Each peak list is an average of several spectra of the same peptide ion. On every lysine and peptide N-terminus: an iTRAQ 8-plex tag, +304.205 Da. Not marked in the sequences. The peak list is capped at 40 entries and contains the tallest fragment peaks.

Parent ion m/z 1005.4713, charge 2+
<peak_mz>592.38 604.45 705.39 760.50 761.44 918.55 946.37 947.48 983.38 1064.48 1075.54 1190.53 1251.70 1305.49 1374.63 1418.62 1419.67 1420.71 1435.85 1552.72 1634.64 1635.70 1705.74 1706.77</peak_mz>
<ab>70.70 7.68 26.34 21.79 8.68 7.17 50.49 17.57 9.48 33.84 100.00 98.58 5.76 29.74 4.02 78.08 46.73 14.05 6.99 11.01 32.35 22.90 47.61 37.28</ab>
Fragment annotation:
1075.54,y9
1190.53,y10
1418.62,y12
592.38,b3
946.37,y8
1419.67,y12 M+1
1064.48,b7
1634.64,y14
1305.49,y11
705.39,b4
1635.70,y14 M+1
760.50,y7
947.48,y8 M+1
761.44,y7 M+1
1435.85,b10
Likeliest peptide: ATDIDDEWGQDGVER - near certain
Modified residues: only the fixed ones
Theoretical neutral mass: 2008.9281 Da
Share of listed intensity explained: 82%
Bond coverage: 8 of 14
Order taken from the database: T2-D3, G9-Q10, D11-R15

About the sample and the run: Source organism: Arabidopsis thaliana. These are CID spectra. Fragment tolerance: 0.5 m/z.